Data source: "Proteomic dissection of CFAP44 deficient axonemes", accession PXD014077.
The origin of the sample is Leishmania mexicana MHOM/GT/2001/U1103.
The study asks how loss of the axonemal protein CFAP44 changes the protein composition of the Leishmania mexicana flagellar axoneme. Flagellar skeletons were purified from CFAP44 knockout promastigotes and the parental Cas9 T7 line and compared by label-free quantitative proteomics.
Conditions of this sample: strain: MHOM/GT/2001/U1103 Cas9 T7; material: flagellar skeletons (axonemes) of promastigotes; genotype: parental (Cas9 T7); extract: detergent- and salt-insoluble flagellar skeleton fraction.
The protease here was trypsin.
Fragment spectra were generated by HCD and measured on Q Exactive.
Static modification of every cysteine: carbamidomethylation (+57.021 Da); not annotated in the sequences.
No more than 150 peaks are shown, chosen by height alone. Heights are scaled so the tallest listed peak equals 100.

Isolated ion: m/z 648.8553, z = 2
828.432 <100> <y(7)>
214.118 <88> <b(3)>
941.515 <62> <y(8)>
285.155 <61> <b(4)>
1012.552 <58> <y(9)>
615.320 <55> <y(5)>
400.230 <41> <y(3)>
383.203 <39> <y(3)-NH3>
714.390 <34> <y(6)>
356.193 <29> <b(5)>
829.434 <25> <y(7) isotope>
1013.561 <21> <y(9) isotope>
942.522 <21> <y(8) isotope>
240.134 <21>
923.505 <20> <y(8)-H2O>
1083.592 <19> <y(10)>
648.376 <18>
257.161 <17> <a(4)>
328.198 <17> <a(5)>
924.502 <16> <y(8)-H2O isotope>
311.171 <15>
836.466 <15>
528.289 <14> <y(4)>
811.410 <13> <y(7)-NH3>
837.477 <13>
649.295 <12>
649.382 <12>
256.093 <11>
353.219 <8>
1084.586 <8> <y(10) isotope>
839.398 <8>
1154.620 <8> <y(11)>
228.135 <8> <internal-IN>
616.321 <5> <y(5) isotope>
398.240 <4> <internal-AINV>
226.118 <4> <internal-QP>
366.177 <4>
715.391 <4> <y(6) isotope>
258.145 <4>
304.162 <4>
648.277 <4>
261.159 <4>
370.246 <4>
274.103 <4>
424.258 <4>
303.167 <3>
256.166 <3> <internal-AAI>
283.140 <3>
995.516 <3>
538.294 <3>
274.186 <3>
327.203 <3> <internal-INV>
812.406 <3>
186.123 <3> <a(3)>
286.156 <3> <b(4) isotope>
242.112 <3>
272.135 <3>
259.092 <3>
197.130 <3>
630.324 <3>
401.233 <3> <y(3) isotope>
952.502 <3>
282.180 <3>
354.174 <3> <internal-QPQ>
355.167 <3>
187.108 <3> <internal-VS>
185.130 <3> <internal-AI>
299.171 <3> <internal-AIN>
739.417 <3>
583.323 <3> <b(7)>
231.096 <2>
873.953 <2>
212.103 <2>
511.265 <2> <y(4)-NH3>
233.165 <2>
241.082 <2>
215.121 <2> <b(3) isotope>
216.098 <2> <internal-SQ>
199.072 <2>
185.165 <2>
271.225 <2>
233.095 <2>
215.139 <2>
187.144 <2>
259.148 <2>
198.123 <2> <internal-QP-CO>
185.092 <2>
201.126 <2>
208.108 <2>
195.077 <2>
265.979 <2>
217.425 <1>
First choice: AAAAAINVSQPQR
Posterior probability: 0.99
Modifications: none
Molecular formula: C54H93N19O18
Precursor error: +1.1 ppm
Bond coverage: 9 of 12
Source protein: Mitochondrial import inner membrane translocase subunit TIM50 (LMXM_14_1210, E9APW8)
Neutral mass: 1295.696 Da